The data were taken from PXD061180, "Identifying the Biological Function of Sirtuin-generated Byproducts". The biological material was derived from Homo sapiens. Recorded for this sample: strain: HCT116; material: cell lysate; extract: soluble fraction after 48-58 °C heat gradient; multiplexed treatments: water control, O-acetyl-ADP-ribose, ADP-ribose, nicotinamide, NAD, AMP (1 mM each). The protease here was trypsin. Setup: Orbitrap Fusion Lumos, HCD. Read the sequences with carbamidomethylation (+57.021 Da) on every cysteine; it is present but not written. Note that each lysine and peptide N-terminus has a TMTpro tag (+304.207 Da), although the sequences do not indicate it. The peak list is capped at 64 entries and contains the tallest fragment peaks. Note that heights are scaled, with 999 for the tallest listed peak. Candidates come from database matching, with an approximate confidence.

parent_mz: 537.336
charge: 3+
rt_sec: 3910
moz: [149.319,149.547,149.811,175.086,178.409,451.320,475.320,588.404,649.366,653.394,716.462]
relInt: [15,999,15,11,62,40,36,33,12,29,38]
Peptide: GLLQLQW[Oxidation]K
Estimated confidence: 40%
Close rivals: another sequence or form, probability 60%
Observed mass: 1608.986 Da
Ions assigned: y1+ (451.320); b2+ (475.320); b3+ (588.404); y2+ (653.394); b4+ (716.462)